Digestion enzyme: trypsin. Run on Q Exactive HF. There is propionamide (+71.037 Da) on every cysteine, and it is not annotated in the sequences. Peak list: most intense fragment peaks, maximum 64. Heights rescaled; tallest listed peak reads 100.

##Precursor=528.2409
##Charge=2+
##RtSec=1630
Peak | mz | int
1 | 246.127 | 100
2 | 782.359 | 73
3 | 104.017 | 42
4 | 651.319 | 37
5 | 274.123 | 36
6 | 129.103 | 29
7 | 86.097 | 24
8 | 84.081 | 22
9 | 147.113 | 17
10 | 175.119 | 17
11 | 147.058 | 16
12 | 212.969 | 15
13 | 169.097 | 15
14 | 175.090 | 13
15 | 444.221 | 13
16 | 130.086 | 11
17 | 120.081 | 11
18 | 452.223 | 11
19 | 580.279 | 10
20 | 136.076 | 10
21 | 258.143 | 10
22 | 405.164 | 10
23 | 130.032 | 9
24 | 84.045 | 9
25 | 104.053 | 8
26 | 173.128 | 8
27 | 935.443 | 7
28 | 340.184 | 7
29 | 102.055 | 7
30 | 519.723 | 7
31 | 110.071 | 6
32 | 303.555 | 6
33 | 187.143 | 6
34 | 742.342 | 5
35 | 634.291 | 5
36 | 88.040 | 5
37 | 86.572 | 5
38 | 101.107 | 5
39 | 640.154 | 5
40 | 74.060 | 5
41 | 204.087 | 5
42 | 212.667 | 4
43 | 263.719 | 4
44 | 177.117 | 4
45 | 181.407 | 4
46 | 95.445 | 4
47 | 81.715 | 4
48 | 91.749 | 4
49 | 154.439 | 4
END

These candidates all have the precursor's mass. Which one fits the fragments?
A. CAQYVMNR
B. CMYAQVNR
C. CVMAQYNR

C, which is CVMAQYNR. The matched b and y ions number 1 for A, 1 for B and 7 for C.

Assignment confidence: 0.99
Ions assigned: 246.13 = a2 | 782.36 = y6 | 651.32 = y5 | 274.12 = b2 | 175.12 = y1 | 147.06 = a1 | 452.22 = y3 | 580.28 = y4 | 136.08 = immonium Y | 405.16 = b3 | 84.05 = immonium Q-NH3 | 104.05 = immonium M | 519.72 = parent-NH3(2+) | 634.29 = y5-NH3